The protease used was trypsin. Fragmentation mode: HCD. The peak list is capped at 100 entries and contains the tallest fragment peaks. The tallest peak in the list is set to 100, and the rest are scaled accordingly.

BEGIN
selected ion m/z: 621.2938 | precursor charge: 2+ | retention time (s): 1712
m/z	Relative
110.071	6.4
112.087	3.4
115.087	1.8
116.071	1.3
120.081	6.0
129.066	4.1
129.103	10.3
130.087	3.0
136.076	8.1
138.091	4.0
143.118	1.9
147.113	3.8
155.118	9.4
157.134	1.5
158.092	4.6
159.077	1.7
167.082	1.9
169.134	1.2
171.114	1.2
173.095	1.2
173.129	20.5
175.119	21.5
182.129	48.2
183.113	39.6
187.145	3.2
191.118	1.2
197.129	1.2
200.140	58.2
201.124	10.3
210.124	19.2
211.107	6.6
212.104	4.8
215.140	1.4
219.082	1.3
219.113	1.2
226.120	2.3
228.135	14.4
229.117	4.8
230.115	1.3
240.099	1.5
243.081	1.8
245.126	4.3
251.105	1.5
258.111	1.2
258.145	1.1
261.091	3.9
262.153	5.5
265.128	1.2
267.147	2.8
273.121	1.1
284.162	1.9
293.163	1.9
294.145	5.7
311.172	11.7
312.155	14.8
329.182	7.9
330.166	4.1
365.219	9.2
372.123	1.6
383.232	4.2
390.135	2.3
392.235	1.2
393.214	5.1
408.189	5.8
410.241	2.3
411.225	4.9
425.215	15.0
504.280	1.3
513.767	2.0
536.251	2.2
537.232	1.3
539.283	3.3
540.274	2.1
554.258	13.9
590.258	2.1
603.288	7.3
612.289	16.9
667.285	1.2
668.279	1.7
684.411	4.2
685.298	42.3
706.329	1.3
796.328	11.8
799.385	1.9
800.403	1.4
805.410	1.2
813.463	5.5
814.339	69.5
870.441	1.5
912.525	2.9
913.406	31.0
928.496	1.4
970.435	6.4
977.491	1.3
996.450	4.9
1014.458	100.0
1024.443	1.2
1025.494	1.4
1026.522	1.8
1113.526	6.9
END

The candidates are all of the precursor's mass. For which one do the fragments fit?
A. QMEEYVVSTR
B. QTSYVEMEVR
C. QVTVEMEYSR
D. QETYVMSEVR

C, i.e. QVTVEMEYSR.

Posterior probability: 99%
Assignments: {"y1 +R": 175.119, "y2 +S": 262.153, "y3 +Y": 425.215, "y4 +E": 554.258, "y5 +M": 685.298, "y6 +E": 814.339, "y7 +V": 913.406, "y8 +T": 1014.458, "y9 +V": 1113.526, "b2 +QV": 228.135, "b3 +T": 329.182, "y1-NH3": 158.092, "y2-NH3": 245.126, "y3-NH3": 408.189, "y4-H2O": 536.251, "y4-NH3": 537.232, "y5-H2O": 667.285, "y5-NH3": 668.279, "y6-H2O": 796.328, "y8-H2O": 996.450, "b2-H2O": 210.124, "b2-NH3": 211.107, "b3-H2O": 311.172, "b3-NH3": 312.155, "b4-H2O": 410.241, "b4-NH3": 411.225, "b5-H2O": 539.283, "a2": 200.140, "precursor-H2O++": 612.289, "int VT-CO": 173.129, "int VT-H2O": 183.113, "int VT": 201.124, "int VE": 229.117, "int EM-H2O": 243.081, "int YS": 251.105, "int EM": 261.091, "int TVE": 330.166, "int EME-H2O": 372.123, "int EME": 390.135, "Imm-R-NH3": 112.087, "Imm-Y": 136.076}